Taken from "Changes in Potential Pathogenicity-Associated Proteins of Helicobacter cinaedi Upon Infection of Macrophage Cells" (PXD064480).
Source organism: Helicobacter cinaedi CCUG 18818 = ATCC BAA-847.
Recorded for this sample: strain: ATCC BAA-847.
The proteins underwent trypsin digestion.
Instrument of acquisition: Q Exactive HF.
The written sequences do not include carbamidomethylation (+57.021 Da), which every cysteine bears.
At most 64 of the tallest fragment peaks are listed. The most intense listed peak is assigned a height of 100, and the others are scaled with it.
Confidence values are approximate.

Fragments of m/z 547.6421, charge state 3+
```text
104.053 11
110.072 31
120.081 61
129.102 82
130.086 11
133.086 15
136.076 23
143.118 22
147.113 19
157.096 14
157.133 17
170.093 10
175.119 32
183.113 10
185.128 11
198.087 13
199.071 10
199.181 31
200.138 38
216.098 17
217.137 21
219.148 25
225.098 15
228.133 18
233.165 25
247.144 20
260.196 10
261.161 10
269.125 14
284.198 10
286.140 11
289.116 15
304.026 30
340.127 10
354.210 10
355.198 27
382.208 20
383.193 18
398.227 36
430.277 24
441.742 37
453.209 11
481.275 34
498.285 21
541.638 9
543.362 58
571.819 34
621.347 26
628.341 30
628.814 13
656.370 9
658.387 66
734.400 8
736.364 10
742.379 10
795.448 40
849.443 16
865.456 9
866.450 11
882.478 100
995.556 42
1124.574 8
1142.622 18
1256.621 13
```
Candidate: QSAIVFISHDLGVVR, 99%
PTMs: none | Elemental formula: C74H121N21O21 | Monoisotopic mass: 1639.9046 Da | Intensity explained: 72% | Bonds covered: 10 of 14 | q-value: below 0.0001 | Protein: Oligopeptide ABC transporter (HCBAA847_0867, A0AAI8MLW2) | Residues: 204-218 | Organism: Helicobacter cinaedi | Stretches of unproven order: Q1-S2, A3-I4, G12-V14
What each peak is: 882.478 is y8, 129.102 is int(GV-CO), 658.387 is y6, 120.081 is immonium F, 543.362 is y5, 995.556 is y9, 795.448 is y7, 441.742 is y8 2+, 398.227 is y7 2+, 481.275 is b5-H2O, 571.819 is y10 2+, 175.119 is y1, 110.072 is immonium H, 628.341 is b6-H2O, 621.347 is y11 2+, 219.148 is int(VF-CO), 233.165 is int(FI-CO), 430.277 is y4, 498.285 is y9 2+, 247.144 is int(VF), 382.208 is b4-H2O, 383.193 is b4-NH3, 1142.622 is y10, 157.133 is int(AI-CO), 216.098 is b2, 225.098 is int(SH), 157.096 is int(GV), 269.125 is b3-H2O, 198.087 is b2-H2O, 185.128 is int(AI), 453.209 is int(ISHD), 286.140 is int(DLG), 199.071 is b2-NH3, 340.127 is int(SHD), 261.161 is int(FI), 284.198 is int(AIV), 541.638 is precursor-H2O 3+, 865.456 is y8-NH3